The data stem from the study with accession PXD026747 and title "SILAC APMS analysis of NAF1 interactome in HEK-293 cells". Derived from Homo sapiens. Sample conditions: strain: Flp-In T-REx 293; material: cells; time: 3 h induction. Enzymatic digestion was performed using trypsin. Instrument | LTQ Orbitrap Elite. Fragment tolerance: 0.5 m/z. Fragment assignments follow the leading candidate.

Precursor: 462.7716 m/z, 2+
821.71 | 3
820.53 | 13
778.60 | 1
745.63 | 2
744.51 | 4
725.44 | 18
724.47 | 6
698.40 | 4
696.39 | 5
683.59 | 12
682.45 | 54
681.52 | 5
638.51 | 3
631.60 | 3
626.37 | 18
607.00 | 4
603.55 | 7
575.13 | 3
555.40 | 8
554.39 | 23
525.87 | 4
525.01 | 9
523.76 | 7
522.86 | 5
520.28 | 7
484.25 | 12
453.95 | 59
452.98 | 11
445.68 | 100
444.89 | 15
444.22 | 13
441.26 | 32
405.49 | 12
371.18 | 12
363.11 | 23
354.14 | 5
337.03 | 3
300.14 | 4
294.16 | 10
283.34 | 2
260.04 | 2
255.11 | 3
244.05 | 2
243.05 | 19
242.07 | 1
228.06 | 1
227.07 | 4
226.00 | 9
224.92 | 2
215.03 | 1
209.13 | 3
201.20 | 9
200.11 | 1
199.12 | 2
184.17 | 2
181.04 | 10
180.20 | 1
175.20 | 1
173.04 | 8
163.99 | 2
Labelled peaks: y(1)+ (181.04) | y(2)+ (294.16) | y(3)+ (441.26) | y(4)+ (554.39) | y(5)+ (682.45) | b(2)+ (243.05) | b(3)+ (371.18) | b(4)+ (484.25) | b(6)+ (744.51) | b(2)-NH3+ (226.00) | b(3)-NH3+ (354.14) | p-H2O++ (453.95) | y(4)+ isotope (555.40) | y(5)+ isotope (683.59) | b(6)+ isotope (745.63)
Best hit: NQQIFLR(+6)
Match probability: 99%
Formula: C35[13C]6H67N13O11 | Precursor mass error: +0.2 ppm | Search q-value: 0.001 | Protein: Growth factor receptor-bound protein 2 (GRB2, P62993) | Species: Homo sapiens | Precursor neutral mass: 923.529 Da | Order not fixed by the main ion series: N1-Q2